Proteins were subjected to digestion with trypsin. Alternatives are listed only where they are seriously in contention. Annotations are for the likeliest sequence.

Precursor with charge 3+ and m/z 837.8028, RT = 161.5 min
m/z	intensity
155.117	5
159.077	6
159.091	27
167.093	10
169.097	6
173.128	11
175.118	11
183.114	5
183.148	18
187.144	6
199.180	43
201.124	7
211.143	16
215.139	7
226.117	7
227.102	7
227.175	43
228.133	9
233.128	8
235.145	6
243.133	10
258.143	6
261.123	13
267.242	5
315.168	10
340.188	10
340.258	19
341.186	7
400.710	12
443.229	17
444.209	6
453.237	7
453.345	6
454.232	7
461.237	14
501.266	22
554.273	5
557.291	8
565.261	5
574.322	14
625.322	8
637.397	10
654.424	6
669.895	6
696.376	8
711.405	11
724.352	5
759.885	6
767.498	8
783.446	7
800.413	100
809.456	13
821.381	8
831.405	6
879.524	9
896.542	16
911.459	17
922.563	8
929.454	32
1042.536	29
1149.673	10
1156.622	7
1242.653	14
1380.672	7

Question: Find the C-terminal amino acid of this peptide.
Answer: Lysine, written K.

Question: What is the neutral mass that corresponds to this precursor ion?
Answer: Using (m/z − 1.00728) × 3, the mass is 2510.387 Da.

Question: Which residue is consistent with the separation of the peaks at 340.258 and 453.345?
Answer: A difference of 113.087 is observed; it matches leucine or isoleucine (L/I), residue mass 113.084.

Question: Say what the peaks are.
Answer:
y4: 461.24
y5: 574.32
y7: 800.41
y7²⁺: 400.71
y8: 929.45
y9: 1042.54
y11: 1242.65
b2: 227.18
b3: 340.26
b4: 453.35
b7: 767.50
b8: 896.54
y2-H2O: 258.14
y4-NH3: 444.21
y5-NH3: 557.29
b6-NH3: 637.40
b8-NH3: 879.52
a2: 199.18
int LS-CO: 173.13
int LS-H2O: 183.11
int LS: 201.12
int LE-CO: 215.14
int EP: 227.10
int NL: 228.13
int PY-CO: 233.13
int LE: 243.13
int PY: 261.12
int LSN: 315.17
int LEP: 340.19

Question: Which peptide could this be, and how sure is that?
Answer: LLILSNLEPYLSLLEPELNAEK
Confidence: almost certain, 99%

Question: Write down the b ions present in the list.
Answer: b2, b3, b4, b7 and b8.

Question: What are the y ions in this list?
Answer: y4, y5, y7, y8, y9 and y11.

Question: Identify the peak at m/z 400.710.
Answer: The ion y7²⁺ accounts for m/z 400.710: the last 7 residues (PELNAEK), charge 2+.

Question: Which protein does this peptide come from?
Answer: Transcription initiation factor TFIID subunit 6 (TAF6, Q9MAU3), residues 342 to 363 (shared; other genes: 3).